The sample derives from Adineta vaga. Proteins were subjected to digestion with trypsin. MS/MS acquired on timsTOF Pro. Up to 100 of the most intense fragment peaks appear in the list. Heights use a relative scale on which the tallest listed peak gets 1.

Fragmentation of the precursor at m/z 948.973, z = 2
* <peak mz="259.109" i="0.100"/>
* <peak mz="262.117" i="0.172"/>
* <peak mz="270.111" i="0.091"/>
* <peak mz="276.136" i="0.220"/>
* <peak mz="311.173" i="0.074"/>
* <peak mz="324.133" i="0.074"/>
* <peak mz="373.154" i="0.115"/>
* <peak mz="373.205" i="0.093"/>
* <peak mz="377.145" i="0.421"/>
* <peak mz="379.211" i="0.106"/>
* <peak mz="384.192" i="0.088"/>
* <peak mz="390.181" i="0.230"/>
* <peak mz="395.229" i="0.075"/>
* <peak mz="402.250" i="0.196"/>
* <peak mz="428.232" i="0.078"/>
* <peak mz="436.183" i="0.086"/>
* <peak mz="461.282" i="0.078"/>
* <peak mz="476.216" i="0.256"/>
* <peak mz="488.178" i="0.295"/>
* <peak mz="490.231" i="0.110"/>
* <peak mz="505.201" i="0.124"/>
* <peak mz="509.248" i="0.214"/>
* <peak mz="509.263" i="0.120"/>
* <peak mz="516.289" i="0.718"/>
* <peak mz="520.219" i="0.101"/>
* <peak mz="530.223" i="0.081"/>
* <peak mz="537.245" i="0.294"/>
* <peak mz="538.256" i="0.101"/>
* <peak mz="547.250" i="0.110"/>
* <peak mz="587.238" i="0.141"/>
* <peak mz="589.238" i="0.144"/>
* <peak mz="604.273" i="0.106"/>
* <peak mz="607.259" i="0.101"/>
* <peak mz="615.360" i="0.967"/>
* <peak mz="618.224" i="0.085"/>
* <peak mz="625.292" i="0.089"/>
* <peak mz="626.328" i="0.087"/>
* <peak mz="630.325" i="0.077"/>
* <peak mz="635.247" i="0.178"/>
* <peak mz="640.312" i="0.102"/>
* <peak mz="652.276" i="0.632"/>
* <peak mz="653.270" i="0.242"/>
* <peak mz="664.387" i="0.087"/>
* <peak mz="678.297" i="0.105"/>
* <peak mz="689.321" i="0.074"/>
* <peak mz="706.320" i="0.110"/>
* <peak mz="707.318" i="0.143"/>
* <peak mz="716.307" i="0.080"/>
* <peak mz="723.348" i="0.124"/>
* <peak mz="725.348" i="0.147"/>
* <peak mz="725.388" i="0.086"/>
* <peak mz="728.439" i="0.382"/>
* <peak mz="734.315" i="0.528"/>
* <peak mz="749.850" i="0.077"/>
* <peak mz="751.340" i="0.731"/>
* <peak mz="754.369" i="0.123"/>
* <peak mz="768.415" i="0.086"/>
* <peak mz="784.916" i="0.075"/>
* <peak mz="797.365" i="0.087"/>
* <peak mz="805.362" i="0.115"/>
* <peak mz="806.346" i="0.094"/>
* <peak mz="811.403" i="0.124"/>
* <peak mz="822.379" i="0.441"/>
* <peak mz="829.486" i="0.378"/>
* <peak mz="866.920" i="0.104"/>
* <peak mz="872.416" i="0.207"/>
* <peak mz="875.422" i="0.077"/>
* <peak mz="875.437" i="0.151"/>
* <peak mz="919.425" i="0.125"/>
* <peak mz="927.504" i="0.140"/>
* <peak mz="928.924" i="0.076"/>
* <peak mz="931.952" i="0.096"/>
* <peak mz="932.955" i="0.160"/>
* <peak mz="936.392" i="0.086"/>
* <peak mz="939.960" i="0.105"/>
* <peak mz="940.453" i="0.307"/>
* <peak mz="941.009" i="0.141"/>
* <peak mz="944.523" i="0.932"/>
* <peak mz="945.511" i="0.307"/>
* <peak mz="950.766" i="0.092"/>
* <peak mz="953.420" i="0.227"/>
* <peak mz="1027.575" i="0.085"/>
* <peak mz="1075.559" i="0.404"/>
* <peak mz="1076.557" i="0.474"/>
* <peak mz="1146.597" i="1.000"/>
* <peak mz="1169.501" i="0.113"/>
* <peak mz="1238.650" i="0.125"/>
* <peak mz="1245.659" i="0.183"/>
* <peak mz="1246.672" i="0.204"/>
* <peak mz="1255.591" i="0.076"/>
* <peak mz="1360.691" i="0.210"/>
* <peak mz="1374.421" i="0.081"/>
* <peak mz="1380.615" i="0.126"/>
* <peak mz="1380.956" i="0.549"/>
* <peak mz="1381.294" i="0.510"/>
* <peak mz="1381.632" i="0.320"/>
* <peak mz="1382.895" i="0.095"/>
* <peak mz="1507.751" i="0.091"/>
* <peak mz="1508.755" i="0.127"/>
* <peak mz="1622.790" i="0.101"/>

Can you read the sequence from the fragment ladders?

The precursor at m/z 948.973 with charge 2+ has a neutral mass of 1895.931 Da.

Beginning at water plus a proton (19.018), read the y ions from the C-terminus:
y(n) 402.250: +383.232 = a gap that this step does not resolve
y(n) 516.289: +114.039 = N
y(n) 615.360: +99.071 = V
y(n) 728.439: +113.079 = L/I
y(n) 829.486: +101.047 = T
y(n) 944.523: +115.037 = D
y(n) 1075.559: +131.036 = M
y(n) 1146.597: +71.038 = A
y(n) 1245.659: +99.062 = V
y(n) 1360.691: +115.032 = D
y(n) 1507.751: +147.060 = F
Step from the final y ion to the whole peptide (MH+): 389.19 = a gap that this step does not resolve

Starting from a proton (1.007), the b series reads from the N-terminus:
b2 276.136: +275.129 = a gap (could be F + Q, or K + M(+15.99), in either order)
b3 390.181: +114.045 = N
b4 537.245: +147.064 = F
b5 652.276: +115.031 = D
b6 751.340: +99.064 = V
b7 822.379: +71.039 = A
b8 953.420: +131.041 = M
b10 1169.501: +216.081 = a gap (could be D + T, or E + S, in either order)

Together the steps give [275.129]NFDVAMDTLVN[383.232], with each open stretch written as its mass. Leu and Ile weigh the same, so both are written L.

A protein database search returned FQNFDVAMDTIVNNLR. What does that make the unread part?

275.129 Da is FQ, whose residues add up to 275.127.
383.232 Da is NLR, whose residues add up to 383.228.
The peptide's calculated mass is 1895.920 Da.

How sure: confident, 99%
Matched peaks: y(3) +NLR at 402.250, y(4) +N at 516.289, y(5) +V at 615.360, y(6) +I at 728.439, y(7) +T at 829.486, y(8) +D at 944.523, y(9) +M at 1075.559, y(10) +A at 1146.597, y(11) +V at 1245.659, y(12) +D at 1360.691, y(13) +F at 1507.751, y(13)++ at 754.369, y(14)++ +N at 811.403, y(15)++ +Q at 875.437, b(2) +FQ at 276.136, b(3) +N at 390.181, b(4) +F at 537.245, b(5) +D at 652.276, b(6) +V at 751.340, b(7) +A at 822.379, b(8) +M at 953.420, b(10) +DT at 1169.501, b(12) +IV at 1381.632, y(8)-NH3 at 927.504, y(15)-NH3++ at 866.920, b(2)-NH3 at 259.109, b(3)-NH3 at 373.154, b(4)-NH3 at 520.219, b(5)-NH3 at 635.247, b(6)-NH3 at 734.315, b(7)-NH3 at 805.362, b(8)-NH3 at 936.392, a(4) at 509.248, a(6) at 723.348, precursor-H2O++ at 939.960, precursor-NH3++ at 940.453, internal NF at 262.117, internal NFD at 377.145, internal NFDV at 476.216, internal QNFD at 505.201, y(9) isotope at 1076.557, y(11) isotope at 1246.672, y(13) isotope at 1508.755